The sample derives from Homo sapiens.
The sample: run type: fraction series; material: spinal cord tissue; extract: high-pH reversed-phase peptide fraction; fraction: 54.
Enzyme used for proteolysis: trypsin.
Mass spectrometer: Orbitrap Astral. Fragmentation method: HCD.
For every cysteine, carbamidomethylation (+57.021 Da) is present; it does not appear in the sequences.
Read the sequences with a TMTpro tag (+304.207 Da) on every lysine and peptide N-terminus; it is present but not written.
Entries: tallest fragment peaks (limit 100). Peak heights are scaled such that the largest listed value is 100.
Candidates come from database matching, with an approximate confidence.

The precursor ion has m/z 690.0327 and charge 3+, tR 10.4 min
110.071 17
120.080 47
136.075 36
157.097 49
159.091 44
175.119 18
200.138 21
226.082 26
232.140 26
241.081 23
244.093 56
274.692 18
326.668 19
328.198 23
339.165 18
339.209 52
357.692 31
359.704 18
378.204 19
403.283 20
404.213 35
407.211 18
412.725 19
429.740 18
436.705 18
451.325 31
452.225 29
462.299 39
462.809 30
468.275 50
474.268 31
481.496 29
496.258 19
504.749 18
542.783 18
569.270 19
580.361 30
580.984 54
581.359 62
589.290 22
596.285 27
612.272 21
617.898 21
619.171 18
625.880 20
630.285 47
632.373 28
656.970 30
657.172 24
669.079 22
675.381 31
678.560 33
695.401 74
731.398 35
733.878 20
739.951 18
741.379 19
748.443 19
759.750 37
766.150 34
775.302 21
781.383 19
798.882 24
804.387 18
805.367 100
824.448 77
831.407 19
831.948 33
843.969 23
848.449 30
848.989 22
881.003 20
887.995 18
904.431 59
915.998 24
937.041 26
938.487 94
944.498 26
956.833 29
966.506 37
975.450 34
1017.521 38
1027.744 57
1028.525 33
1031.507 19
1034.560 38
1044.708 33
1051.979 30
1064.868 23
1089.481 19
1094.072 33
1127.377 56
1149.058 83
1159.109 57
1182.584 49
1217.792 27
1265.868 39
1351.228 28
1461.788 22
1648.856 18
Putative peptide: YINENLIVN[+0.9840]TDELGR (confidence 0.95)
Modifications: deamidation on N9
Molecular formula: C84[13C]7H147N21[15N]2O31
Theoretical neutral mass: 2067.0809 Da
Precursor mass error: -2.2 ppm
Share of listed intensity explained: 24%
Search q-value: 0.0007
From protein: T-complex protein 1 subunit alpha (TCP1, P17987)
Taxon: Homo sapiens
Neutral mass: 2067.076 Da
Interpreted peaks:
- y1 +R, 175.119
- y2 +G, 232.140
- y4 +EL, 474.268
- y5 +D, 589.290
- y7 +N[+0.9840]T, 805.367
- y8 +V, 904.431
- y9 +I, 1017.521
- b1 +Y, 468.275
- b2 +I, 581.359
- b3 +N, 695.401
- b4 +E, 824.448
- b5 +N, 938.487
- y3-NH3, 328.198
- b6-NH3, 1034.560
- b10-H2O, 1461.788
- Imm-Y, 136.075